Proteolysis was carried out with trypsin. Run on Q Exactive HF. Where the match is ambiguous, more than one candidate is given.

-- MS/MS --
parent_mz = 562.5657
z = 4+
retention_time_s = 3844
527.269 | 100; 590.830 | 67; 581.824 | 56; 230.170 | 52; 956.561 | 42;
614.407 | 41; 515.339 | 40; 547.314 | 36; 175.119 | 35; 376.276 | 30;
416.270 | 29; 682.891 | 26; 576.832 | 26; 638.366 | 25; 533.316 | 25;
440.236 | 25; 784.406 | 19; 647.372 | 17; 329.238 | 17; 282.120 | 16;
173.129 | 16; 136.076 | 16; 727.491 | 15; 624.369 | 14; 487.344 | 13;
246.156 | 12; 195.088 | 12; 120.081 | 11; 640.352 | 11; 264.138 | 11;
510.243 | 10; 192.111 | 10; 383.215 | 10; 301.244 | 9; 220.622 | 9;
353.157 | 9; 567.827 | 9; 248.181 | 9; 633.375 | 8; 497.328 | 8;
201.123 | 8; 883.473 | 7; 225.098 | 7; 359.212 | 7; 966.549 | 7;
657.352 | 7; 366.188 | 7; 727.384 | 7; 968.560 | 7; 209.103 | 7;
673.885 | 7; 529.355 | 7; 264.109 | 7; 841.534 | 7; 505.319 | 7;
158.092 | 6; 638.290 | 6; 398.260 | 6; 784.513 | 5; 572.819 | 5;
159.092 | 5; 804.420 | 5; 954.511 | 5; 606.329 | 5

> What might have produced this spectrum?
(tmt)-VSVVLGGDHSLAVGSISGHAR - 99%

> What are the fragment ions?
y5 at 527.269 | b10^2+ at 590.830 | b10-H2O^2+ at 581.824 | whole tag at 230.170 | b8 at 956.561 | b4 at 614.407 | b3 at 515.339 | b9^2+ at 547.314 | y1 at 175.119 | b2 at 416.270 | b12^2+ at 682.891 | b11-H2O^2+ at 638.366 | y4 at 440.236 | y8 at 784.406 | b11^2+ at 647.372 | b1 at 329.238 | int(SGH) at 282.120 | int(SL-CO) at 173.129 | b5 at 727.491 | a3 at 487.344 | y2 at 246.156 | int(GH) at 195.088 | y6 at 640.352 | y5^2+ at 264.138 | y5-NH3 at 510.243 | y3^2+ at 192.111 | y3 at 383.215 | a1 at 301.244 | y4^2+ at 220.622 | int(SGHA) at 353.157 | b3-H2O at 497.328 | int(SL) at 201.123 | y9 at 883.473 | int(HS) at 225.098 | y3-NH3 at 366.188 | y7 at 727.384 | int(HA) at 209.103 | b12-H2O^2+ at 673.885 | int(SGH-H2O) at 264.109 | b7 at 841.534 | y1-NH3 at 158.092 | b2-H2O at 398.260 | b6 at 784.513 | y10 at 954.511

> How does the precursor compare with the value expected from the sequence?
The theoretical m/z is 562.5656, which gives an error of +0.1 ppm.

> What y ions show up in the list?
y1, y2, y3, y4, y5, y6, y7, y8, y9 and y10.

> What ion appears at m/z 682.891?
m/z 682.891 corresponds to b12^2+, i.e. the first 12 residues (VSVVLGGDHSLA), charge 2+.